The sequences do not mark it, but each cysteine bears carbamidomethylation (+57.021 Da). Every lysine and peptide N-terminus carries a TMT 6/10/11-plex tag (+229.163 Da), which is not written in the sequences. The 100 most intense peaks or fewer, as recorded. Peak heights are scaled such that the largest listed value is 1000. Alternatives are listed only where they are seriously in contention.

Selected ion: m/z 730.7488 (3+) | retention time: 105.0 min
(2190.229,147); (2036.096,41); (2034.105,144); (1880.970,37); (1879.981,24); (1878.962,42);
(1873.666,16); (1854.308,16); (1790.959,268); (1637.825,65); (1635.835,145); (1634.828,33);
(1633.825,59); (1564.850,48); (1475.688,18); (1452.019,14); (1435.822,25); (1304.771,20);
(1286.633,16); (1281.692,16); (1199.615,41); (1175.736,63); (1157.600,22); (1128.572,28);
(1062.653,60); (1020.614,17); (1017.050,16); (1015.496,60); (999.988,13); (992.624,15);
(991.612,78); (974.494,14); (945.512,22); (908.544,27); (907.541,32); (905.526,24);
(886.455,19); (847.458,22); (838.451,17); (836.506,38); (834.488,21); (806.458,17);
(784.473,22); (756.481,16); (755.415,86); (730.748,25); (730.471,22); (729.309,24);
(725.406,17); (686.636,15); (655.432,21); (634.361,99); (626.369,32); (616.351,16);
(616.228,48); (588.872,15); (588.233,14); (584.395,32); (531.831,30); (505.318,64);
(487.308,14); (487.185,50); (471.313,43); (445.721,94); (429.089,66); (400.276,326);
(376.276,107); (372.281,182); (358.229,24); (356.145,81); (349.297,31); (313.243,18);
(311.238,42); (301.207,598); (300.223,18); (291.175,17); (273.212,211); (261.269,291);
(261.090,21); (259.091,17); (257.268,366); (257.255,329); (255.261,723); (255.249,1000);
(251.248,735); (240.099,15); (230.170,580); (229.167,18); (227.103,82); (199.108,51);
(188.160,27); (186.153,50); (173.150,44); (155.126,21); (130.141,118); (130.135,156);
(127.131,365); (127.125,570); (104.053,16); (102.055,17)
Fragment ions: 376.276: y1; 505.318: y2; 634.361: y3; 991.612: y4; 1062.653: y5; 531.831: y5^2+; 1175.736: y6; 1304.771: y7; 1435.822: y8; 1564.850: y9; 847.458: y10^2+; 1790.959: y11; 945.512: y12^2+; 301.207: b1; 400.276: b2; 626.369: b4; 755.415: b5; 886.455: b6; 1015.496: b7; 1128.572: b8; 1199.615: b9; 487.308: y2-H2O; 616.351: y3-H2O; 838.451: y10-H2O^2+; 273.212: a1; 372.281: a2; 730.748: p^3+; 2190.229: p; 356.145: internal PEE; 487.185: internal PEEM; 616.228: internal PEEME; 729.309: internal PEEMEL; 102.055: imm E; 104.053: imm M; 230.170: intact tag; 127.125: tag reporter; 127.131: tag reporter; 130.135: tag reporter; 130.141: tag reporter; 992.624: y4 M+1
Interpretation: AVPEEMELAKEEK, near certain, 99%
Formula: C88[13C]12H167N18[15N]3O30S | Error: +1.1 ppm | Explained intensity: 48% | Backbone bonds with an ion: 12 of 12 | Organism: Cyprinodon variegatus | Measured neutral mass: 2189.225 Da | Stretches of unproven order: none

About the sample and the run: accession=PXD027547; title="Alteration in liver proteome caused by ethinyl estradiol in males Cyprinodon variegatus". The sample was obtained from Cyprinodon variegatus. Recorded for this sample: run type: fraction series; material: liver; sex: male; TMT mix: 5 ethinyl estradiol 100 ng/L pools and 5 solvent control (DMSO) pools; time: 7 days exposure. Digest: trypsin. Note that the instrument was LTQ Orbitrap Elite.